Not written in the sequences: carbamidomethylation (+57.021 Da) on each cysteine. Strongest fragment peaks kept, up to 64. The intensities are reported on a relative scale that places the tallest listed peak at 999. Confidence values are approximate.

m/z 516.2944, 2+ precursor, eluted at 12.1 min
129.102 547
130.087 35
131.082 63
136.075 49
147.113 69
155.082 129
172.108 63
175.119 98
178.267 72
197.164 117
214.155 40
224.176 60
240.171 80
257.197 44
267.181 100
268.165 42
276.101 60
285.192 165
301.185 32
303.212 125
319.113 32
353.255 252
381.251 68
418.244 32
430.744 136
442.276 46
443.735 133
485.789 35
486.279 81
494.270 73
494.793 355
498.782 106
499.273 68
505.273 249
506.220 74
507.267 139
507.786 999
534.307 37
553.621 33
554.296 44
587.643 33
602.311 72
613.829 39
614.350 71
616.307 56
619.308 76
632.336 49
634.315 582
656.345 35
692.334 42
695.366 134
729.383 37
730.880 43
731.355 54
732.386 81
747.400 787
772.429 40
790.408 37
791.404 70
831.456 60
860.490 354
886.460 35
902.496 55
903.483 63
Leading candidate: (carb)-KILESDRK
Match confidence: strong, 90%
Formula: C43H78N14O15 | Monoisotopic mass: 1030.5771 Da | Share of listed intensity explained: 58% | Bond coverage: 7 of 7 | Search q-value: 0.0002 | Measured neutral mass: 1030.574 Da | Order not shown by the fragments: none
Ion assignments:
y1-H2O: 129.102
y1-NH3: 130.087
y1: 147.113
b1: 172.108
a2: 257.197
b2-H2O: 267.181
b2-NH3: 268.165
b2: 285.192
y2: 303.212
b3-NH3: 381.251
y3: 418.244
y7^2: 430.744
y4: 505.273
parent-NH3^2: 507.786
b5: 614.350
y5-H2O: 616.307
y5: 634.315
b6: 729.383
y6: 747.400
y7: 860.490

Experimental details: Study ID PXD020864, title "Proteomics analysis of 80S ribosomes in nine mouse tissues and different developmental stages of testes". Sample species: Mus musculus. The sample: material: liver; time: adult; extract: 80S ribosome (monosome) proteins. Enzyme used for proteolysis: trypsin. Note that the data were acquired on Orbitrap Fusion Lumos with HCD fragmentation.